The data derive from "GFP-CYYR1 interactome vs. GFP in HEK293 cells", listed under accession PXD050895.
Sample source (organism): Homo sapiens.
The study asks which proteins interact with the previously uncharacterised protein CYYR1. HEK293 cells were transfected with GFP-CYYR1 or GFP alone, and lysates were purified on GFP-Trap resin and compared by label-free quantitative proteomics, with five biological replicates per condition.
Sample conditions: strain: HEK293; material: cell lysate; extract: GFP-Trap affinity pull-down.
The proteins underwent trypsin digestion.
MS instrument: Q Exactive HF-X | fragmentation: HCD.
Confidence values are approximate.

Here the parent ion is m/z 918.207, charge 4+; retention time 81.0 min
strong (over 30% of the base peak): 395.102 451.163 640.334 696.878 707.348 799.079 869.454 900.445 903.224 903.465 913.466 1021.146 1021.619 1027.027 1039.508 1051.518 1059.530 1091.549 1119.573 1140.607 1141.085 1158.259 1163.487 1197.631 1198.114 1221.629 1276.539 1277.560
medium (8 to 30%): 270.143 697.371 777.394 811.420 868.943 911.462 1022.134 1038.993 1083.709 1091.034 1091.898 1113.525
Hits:
1. YNFHGTAEQDLPFCKGDVLTIVAVTKDPNWYK (prob. 60%)
Measured neutral mass: 3668.799 Da
Marked peaks: 707.348: y5, 1051.518: y8, 1140.607: y20-NH3^2, 1163.487: b10, 1197.631: y21^2, 1221.629: y10, 1276.539: b11